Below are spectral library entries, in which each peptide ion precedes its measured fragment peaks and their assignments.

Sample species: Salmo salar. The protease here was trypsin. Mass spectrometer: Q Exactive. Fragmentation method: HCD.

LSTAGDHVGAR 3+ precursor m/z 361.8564
[303.177,100%] = y_3
[391.699,87%] = y_8 2+
[402.246,71%] = y_4
[270.156,71%] = y_5 2+
[539.305,69%] = y_5
[711.352,65%] = y_7
[173.128,63%] = a_2
[145.097,60%] = int(TA-CO)
[356.180,59%] = y_7 2+
[110.072,54%] = Imm-H
[782.390,46%] = y_8
[175.119,44%] = y_1
[171.076,43%] = int(ST-H2O)
[442.222,34%] = y_9 2+
[116.071,32%]
[467.728,32%]
[189.087,32%] = int(ST)
[161.092,30%] = int(ST-CO)
[143.081,27%]
[201.123,26%] = b_2
[173.092,25%] = int(TA)
[155.118,20%]
[129.102,19%]
[485.737,17%] = y_10 2+
[393.211,17%]
[654.333,15%] = y_6
[125.107,15%]
[147.113,15%]
[310.113,14%] = int(GDH)
[347.175,14%] = y_7-H2O 2+
[242.114,13%]
[327.669,13%] = y_6 2+
[130.086,12%]
[158.092,11%] = y_1-NH3
[209.140,11%] = int(HV-CO)
[246.157,11%] = y_2
[353.157,10%]
[433.217,10%] = y_9-H2O 2+
[382.695,10%] = y_8-H2O 2+
[237.135,10%] = int(HV)
[101.071,10%] = int(AG-CO)
[180.102,10%]
[316.665,10%]
[136.076,9%]
[569.338,9%]
[461.253,8%]
[480.223,8%]
[120.081,8%]
[381.150,7%] = int(AGDH)
[301.139,7%]
[409.182,7%] = int(GDHV)
[196.108,7%]
[155.081,7%] = int(TA-H2O)
[608.281,7%]
[129.066,7%] = int(AG)
[292.104,7%]
[310.151,6%]
[268.140,6%]
[153.066,6%]
[112.087,6%] = Imm-R-NH3
[217.081,6%]
[224.103,6%]
[127.087,6%]
[476.731,6%] = y_10-H2O 2+
Match confidence: 0.99

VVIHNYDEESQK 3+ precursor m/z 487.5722
[171.149,100%] = a_2
[110.072,69%] = Imm-H
[129.102,49%] = y_1-H2O
[251.150,48%] = int(IH)
[575.245,44%] = y_9 2+
[1012.419,32%] = y_8
[147.113,30%] = y_1
[166.061,30%]
[199.144,23%] = b_2
[136.076,22%] = Imm-Y
[234.124,22%]
[362.204,18%] = y_3
[252.109,16%] = int(HN)
[130.086,16%] = y_1-NH3
[620.290,14%] = y_5
[350.218,13%] = int(VIH)
[185.164,13%]
[365.192,11%] = int(IHN)
[102.055,11%] = Imm-E
[223.155,11%] = int(IH-CO)
[244.165,11%]
[566.731,10%] = y_9-NH3 2+
[491.246,9%] = y_4
[631.785,9%] = y_10 2+
[258.145,9%] = y_2-NH3
[573.333,8%]
[257.161,8%] = y_2-H2O
[602.272,8%] = y_5-H2O
[898.374,7%] = y_7
[735.313,7%] = y_6
[275.172,7%] = y_2
[101.071,7%] = Imm-Q
[643.285,7%]
[245.077,7%] = int(DE)
[216.098,6%] = int(SQ)
[681.310,6%] = y_11 2+
[477.770,5%]
[473.234,5%] = y_4-H2O
[530.200,5%] = int(HNYD)
[773.448,5%]
[250.119,5%]
[995.398,5%] = y_8-NH3
[120.081,4%]
[464.263,4%] = int(VIHN)
[977.380,4%]
[1301.203,4%]
[415.167,4%]
[171.164,4%]
[301.141,4%]
[262.151,4%]
[173.128,4%]
[502.297,4%]
[347.183,4%]
[574.346,4%]
[623.278,4%] = y_10-NH3 2+
[138.066,4%]
[563.336,4%] = b_5
[772.336,4%]
[172.109,4%]
[129.066,4%]
[235.081,3%]
[133.061,3%]
[614.259,3%]
[175.118,3%]
Match confidence: 0.99

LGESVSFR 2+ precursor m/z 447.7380
[781.382,100%] = y_7
[595.320,79%] = y_5
[171.112,72%] = b_2
[409.219,51%] = y_3
[724.361,43%] = y_6
[104.053,39%]
[175.119,37%] = y_1
[143.118,30%] = a_2
[102.055,28%] = Imm-E
[361.027,26%]
[149.024,25%]
[508.287,23%] = y_4
[187.071,17%] = int(GE)
[763.373,13%] = y_7-H2O
[193.097,12%]
[129.102,11%]
[322.188,11%] = y_2
[344.126,11%]
[392.193,11%] = y_3-NH3
[159.112,11%] = int(SV-CO)
[235.107,10%] = int(SF)
[213.086,10%]
[207.113,9%] = int(SF-CO)
[300.154,9%] = b_3
[360.029,9%]
[555.312,9%]
[256.092,8%] = int(GES-H2O)
[359.026,8%]
[274.103,8%] = int(GES)
[199.071,8%] = int(ES-H2O)
[305.159,8%] = y_2-NH3
[362.025,8%]
[136.076,8%]
[158.092,8%] = y_1-NH3
[159.076,8%] = int(GE-CO)
[185.128,8%]
[120.081,8%] = Imm-F
[147.113,8%]
[199.180,7%]
[133.086,7%]
[207.080,7%]
[223.063,7%]
[171.077,7%]
[185.165,7%]
[343.679,6%]
[187.108,6%] = int(SV)
[217.081,6%] = int(ES)
[249.160,5%]
[167.055,5%]
[244.165,5%]
[686.345,5%]
[113.060,5%]
[369.175,5%] = b_4-H2O
[157.134,5%]
[687.358,5%]
[149.045,4%]
[746.351,4%]
[706.347,4%] = y_6-H2O
[225.042,4%]
[289.159,4%] = y_5-H2O 2+
[130.086,4%]
[367.202,4%]
[577.305,4%] = y_5-H2O
[157.108,4%] = y_1-H2O
Match confidence: 0.99

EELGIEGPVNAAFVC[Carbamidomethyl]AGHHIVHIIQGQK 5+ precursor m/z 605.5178
[120.081,100%] = Imm-F
[143.118,72%] = int(LG-CO)
[799.422,67%] = y_14 2+
[848.957,58%] = y_15 2+
[171.112,56%] = int(LG)
[922.497,52%] = y_16 2+
[169.134,48%] = int(PV-CO)
[102.055,42%] = a_1
[922.988,41%]
[186.087,40%] = int(NA)
[615.671,37%]
[354.168,37%] = b_3-H2O
[411.186,36%] = b_4-H2O
[129.102,35%] = y_1-H2O
[158.092,33%] = int(NA-CO)
[728.346,31%] = b_7
[219.149,30%]
[191.118,28%] = int(AF-CO)
[573.336,28%] = y_5
[958.001,28%] = y_17 2+
[719.405,26%] = y_13 2+
[110.071,26%] = Imm-H
[257.124,25%] = int(NAA)
[639.008,24%] = y_17 3+
[823.472,23%] = y_7
[155.081,23%] = int(GP)
[524.271,22%] = b_5-H2O
[259.092,22%] = b_2
[566.972,22%]
[533.616,22%] = y_14 3+ isotope
[337.187,22%]
[219.112,21%] = int(AF)
[147.113,20%] = y_1
[542.278,20%] = b_5
[311.171,20%] = int(PVN)
[496.277,19%]
[231.097,19%] = a_2
[533.286,18%] = y_14 3+
[332.193,18%] = y_3
[615.329,17%] = y_16 3+
[429.199,17%] = b_4
[460.249,16%] = y_4
[514.288,16%] = a_5
[197.128,16%] = int(PV)
[1085.547,16%]
[133.043,15%] = Imm-C(cam)
[615.995,15%]
[290.150,15%] = int(AAF)
[141.066,14%]
[339.167,14%]
[343.196,14%]
[686.420,14%] = y_6
[266.113,14%]
[254.150,14%] = int(GPV)
[130.086,14%] = y_1-NH3
[1172.686,13%] = y_10
[663.349,13%]
[187.072,13%] = int(EG)
[662.689,13%] = y_18 3+
[300.155,13%] = int(ELG)
[326.171,13%]
[183.149,12%]
[169.061,12%] = int(EG-H2O)
[790.907,12%] = y_14-NH3 2+
Match confidence: 0.99

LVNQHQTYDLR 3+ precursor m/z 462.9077
[288.202,100%] = y_2
[185.164,63%] = a_2
[110.071,23%] = Imm-H
[175.119,19%] = y_1
[129.102,17%]
[136.076,14%] = Imm-Y
[359.028,13%]
[795.398,13%] = y_6
[466.733,11%] = y_7 2+
[667.340,10%] = y_5
[120.081,10%]
[213.160,10%] = b_2
[173.128,9%]
[100.076,9%]
[932.453,8%] = y_7
[266.124,8%] = int(QH)
[132.077,8%]
[147.112,8%]
[249.098,7%]
[187.143,7%]
[579.270,6%] = y_9-NH3 2+
[101.071,6%] = Imm-Q
[174.054,6%]
[226.081,6%]
[587.781,5%] = y_9 2+
[130.086,5%]
[778.372,5%] = y_6-NH3
[215.139,5%]
[248.114,5%]
[271.175,4%] = y_2-NH3
[645.258,4%]
[197.128,4%]
[158.092,4%] = y_1-NH3
[380.166,4%] = int(NQH)
[429.086,4%]
[221.102,4%]
[263.139,4%]
[199.180,3%]
[362.156,3%]
[345.129,3%]
[243.108,3%] = int(NQ)
[521.753,3%] = y_8-H2O 2+
[449.211,3%]
[887.351,3%]
[209.054,3%]
[570.260,3%]
[171.076,3%]
[226.154,3%]
[777.372,3%]
[522.748,3%]
[637.814,3%] = y_10 2+ isotope
[566.295,3%] = y_4
[637.318,3%] = y_10 2+
[129.065,2%]
[457.725,2%] = y_7-H2O 2+
[102.055,2%]
[188.103,2%]
[155.092,2%]
[156.113,2%]
[535.751,2%]
[363.143,2%]
[169.133,2%]
[214.118,2%] = int(VN)
[403.229,2%] = y_3
Match confidence: 0.99